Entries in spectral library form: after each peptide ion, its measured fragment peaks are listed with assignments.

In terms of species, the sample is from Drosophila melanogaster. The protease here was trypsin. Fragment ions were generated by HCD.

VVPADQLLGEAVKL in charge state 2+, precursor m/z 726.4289
101.072	11	imm Q
110.072	26	?
120.082	49	?
129.098	7	?
129.103	100	?
130.087	19	?
133.044	12	?
136.077	28	?
141.103	21	?
147.114	45	?
159.092	8	?
159.114	13	?
169.098	23	?
171.150	61	a2
175.120	13	?
183.150	9	?
187.109	9	?
199.145	14	b2
201.124	12	?
228.172	8	?
229.119	20	?
233.166	8	?
238.130	7	?
246.128	23	?
246.182	52	?
260.198	48	y2
284.125	29	internal-PAD
303.395	85	?
357.179	14	internal-DQL
412.184	20	internal-PADQ
430.305	12	y4
444.983	7	?
470.262	7	internal-DQLL
497.274	10	?
525.269	18	internal-PADQL
580.274	15	?
616.370	23	y6
627.364	26	y12++
638.355	16	internal-PADQLL
674.382	21	?
709.343	11	?
729.453	31	y7
790.401	7	?
824.418	9	?
842.538	15	y8
844.376	7	?
877.438	13	?
895.460	31	?
904.459	8	?
970.600	10	y9
976.501	14	?
977.508	16	?
994.524	29	?
1035.570	15	?
1036.577	25	?
1051.530	8	?
1085.622	28	y10
1122.615	9	?
1123.608	25	?
1156.664	12	y11
1204.614	18	?
1205.618	65	?
1253.713	54	y12
1419.257	7	?
Conf.: 99%